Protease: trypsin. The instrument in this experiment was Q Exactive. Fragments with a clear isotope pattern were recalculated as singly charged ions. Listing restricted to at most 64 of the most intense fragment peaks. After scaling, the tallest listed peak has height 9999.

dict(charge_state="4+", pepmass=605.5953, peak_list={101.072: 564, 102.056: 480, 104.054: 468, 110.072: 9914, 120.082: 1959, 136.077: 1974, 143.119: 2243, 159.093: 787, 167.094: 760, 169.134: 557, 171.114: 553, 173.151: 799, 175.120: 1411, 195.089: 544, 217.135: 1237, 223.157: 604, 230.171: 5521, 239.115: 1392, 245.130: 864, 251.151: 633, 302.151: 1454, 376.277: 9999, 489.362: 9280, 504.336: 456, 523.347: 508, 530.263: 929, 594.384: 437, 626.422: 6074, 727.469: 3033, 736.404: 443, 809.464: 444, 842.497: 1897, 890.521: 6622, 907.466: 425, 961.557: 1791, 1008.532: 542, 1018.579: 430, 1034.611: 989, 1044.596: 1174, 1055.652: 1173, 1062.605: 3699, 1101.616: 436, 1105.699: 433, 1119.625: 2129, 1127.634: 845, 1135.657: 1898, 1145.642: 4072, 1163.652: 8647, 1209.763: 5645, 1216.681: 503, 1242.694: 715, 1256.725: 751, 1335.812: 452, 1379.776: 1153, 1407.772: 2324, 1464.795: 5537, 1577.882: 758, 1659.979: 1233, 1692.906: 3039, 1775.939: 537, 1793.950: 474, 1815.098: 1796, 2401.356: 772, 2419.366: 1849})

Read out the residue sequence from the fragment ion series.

Precursor m/z = 605.5953, charge = 4+, neutral mass = 2418.352 Da.

y fragments, read from the C-terminus, starting with one water and one proton (19.018):
y1 376.277: +357.259 = K(+229.16)
y2 489.362: +113.085 = L/I
y3 626.422: +137.060 = H
y4 727.469: +101.047 = T
y5 842.497: +115.028 = D
y(n) 1256.725: +414.228 = a gap, left open
y(n) 1775.939: +519.214 = a gap, left open
Remaining mass between the last y ion and MH+: 643.42 = a gap, left open

b ladder, read from the N-terminal end, beginning with a proton (1.007):
b(n) 890.521: +889.514 = a gap, left open
b(n) 961.557: +71.036 = A
b(n) 1062.605: +101.048 = T
b(n) 1163.652: +101.047 = T
b(n) 1407.772: +244.120 = a gap that could be F + P, or L/I + M
b(n) 1464.795: +57.023 = G
b(n) 1577.882: +113.087 = L/I
b(n) 1692.906: +115.024 = D
b(n) 1793.950: +101.044 = T
Subtracting water and the last b ion from MH+: 607.40 = a gap, left open

From b 890.521, y 1775.939 and the neutral mass: 246.09 = a gap that could be M(+15.99) + V

Partial sequence: [643.42][246.09]ATT[244.120]GLDTHLK[TMT6plex]. Read L as L or I.

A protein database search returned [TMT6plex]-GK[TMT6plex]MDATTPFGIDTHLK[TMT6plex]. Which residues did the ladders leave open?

643.42: [TMT6plex]-GK[TMT6plex], 643.442 by calculation
246.09: MD, 246.067 by calculation
244.120: PF, 244.121 by calculation
The peptide's calculated mass is 2418.355 Da.

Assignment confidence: 99%
Peaks accounted for:
376.277 → y1 +K[TMT6plex]
489.362 → y2 +L
626.422 → y3 +H
727.469 → y4 +T
842.497 → y5 +D
1256.725 → y9
1775.939 → y14
890.521 → b4
961.557 → b5 +A
1062.605 → b6 +T
1163.652 → b7 +T
1407.772 → b9 +PF
1464.795 → b10 +G
1577.882 → b11 +I
1692.906 → b12 +D
1793.950 → b13 +T
1044.596 → b6-H2O
1145.642 → b7-H2O
1242.694 → b8-H2O
1034.611 → a6
1135.657 → a7
1379.776 → a9
2419.366 → precursor
143.119 → int GI-CO
171.114 → int GI
217.135 → int PF-CO
223.157 → int HL-CO
239.115 → int TH
245.130 → int PF
251.151 → int HL
302.151 → int PFG
530.263 → int PFGID
104.054 → M immonium
110.072 → H immonium
120.082 → F immonium
230.171 → intact tag